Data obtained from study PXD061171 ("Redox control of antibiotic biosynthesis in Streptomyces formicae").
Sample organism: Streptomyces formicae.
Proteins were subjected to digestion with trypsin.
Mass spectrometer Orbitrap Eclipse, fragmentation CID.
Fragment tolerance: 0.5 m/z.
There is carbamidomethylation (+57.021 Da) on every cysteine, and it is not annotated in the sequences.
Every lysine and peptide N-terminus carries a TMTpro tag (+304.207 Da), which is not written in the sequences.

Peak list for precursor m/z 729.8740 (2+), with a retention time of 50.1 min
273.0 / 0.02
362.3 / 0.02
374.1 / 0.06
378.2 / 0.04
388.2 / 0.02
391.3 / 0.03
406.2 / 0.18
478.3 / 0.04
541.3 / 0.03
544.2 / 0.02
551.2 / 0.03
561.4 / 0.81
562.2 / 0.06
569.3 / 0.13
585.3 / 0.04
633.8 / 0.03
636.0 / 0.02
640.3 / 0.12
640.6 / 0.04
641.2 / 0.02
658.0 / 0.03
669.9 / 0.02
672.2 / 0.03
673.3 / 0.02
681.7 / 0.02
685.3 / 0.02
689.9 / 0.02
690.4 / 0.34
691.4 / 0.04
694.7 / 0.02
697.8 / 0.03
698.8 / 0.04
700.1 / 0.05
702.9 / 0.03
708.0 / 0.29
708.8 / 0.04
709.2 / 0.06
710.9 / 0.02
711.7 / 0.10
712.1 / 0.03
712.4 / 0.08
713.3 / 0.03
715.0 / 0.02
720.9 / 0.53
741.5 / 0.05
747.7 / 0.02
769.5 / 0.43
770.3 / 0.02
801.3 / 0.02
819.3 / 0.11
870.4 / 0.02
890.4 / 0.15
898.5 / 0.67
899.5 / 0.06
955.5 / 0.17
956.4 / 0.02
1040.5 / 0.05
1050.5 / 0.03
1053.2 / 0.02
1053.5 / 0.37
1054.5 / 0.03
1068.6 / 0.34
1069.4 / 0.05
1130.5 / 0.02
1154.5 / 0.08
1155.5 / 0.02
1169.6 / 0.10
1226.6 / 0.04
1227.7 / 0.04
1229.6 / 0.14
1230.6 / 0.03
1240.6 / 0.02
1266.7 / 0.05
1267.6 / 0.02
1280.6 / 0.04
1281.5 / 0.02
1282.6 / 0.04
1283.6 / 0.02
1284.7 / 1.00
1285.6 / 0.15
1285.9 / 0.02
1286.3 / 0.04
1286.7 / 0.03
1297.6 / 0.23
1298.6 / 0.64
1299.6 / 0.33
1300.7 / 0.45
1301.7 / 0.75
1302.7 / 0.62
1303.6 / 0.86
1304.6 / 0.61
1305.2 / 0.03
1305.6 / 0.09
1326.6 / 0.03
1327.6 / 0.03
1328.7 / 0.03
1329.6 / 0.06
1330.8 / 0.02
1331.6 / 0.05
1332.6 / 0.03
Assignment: TYAEEGITDR - almost certain, 99%
Mods: only the fixed ones
Theoretical neutral mass: 1457.7323 Da
Explained intensity: 47%
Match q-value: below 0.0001
Protein: Glutamate-1-semialdehyde aminotransferase (KY5_0147c, A0A291Q0Z0)
Taxon: Streptomyces formicae
Precursor neutral mass: 1457.733 Da
Order taken from the database: none
Fragment ions: y3-NH3 = 374.1, a1 = 378.2, y3 = 391.3, b1 = 406.2, a2 = 541.3, y5 = 561.4, y5 M+1 = 562.2, b2 = 569.3, b3 = 640.3, y6 = 690.4, y6 M+1 = 691.4, p-H2O^2 = 720.9, b4 = 769.5, y7 = 819.3, y8 = 890.4, b5 = 898.5, b5 M+1 = 899.5, b6 = 955.5, b6 M+1 = 956.4, b7-H2O = 1050.5, y9 = 1053.5, y9 M+1 = 1054.5, b7 = 1068.6, b7 M+1 = 1069.4, b8 = 1169.6, b9-H2O = 1266.7, b9-H2O M+1 = 1267.6, b9 = 1284.7, b9 M+1 = 1285.6